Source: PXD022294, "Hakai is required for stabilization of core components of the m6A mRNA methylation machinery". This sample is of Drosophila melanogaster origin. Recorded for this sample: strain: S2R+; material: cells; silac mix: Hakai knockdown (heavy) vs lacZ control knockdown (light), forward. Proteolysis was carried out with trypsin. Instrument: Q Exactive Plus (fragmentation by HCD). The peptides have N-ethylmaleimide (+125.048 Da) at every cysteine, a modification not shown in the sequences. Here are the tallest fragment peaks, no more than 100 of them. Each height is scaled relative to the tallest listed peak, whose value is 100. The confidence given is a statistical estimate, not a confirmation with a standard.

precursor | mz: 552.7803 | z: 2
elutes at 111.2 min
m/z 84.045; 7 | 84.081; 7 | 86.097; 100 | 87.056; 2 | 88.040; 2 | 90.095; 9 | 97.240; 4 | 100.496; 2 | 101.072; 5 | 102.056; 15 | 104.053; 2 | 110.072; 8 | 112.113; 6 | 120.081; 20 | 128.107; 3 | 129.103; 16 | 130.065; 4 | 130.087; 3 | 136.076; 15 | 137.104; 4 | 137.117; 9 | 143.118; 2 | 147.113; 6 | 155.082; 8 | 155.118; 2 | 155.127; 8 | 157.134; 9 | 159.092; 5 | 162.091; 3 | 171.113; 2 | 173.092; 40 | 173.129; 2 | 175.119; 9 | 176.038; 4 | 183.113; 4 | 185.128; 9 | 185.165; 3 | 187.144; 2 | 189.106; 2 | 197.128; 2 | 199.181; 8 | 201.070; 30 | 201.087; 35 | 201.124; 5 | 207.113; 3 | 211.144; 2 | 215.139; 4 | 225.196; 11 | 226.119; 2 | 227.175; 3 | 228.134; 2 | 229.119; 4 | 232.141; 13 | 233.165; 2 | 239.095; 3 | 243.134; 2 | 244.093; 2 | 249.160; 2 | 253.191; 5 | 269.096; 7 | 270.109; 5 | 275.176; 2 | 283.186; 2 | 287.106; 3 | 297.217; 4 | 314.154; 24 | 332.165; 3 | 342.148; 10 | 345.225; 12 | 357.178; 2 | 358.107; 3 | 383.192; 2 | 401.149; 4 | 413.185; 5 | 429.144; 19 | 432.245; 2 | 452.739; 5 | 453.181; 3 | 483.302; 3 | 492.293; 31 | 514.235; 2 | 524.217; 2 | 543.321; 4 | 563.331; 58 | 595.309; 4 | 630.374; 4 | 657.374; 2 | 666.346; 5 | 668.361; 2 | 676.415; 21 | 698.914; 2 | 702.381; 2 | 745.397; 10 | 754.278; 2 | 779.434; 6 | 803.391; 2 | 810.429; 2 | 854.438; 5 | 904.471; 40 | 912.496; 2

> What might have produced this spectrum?
- AECLAFLGR | 0.99

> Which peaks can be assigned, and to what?
Imm-E-H2O: 84.05
Imm-L/I: 86.10
Imm-E: 102.06
Imm-F: 120.08
internal LG-CO: 143.12
internal LA-CO: 157.13
internal LG: 171.11
a2: 173.09
y1: 175.12
internal LA: 185.13
b2: 201.09
y2: 232.14
internal CL-CO: 314.15
internal CL: 342.15
y3: 345.23
internal EC: 358.11
a3: 401.15
internal CLA: 413.19
b3: 429.14
y7^2: 452.74
y4: 492.29
b4-H2O: 524.22
y5: 563.33
y6: 676.42
y7: 904.47

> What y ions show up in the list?
y1, y2, y3, y4, y5, y6 and y7.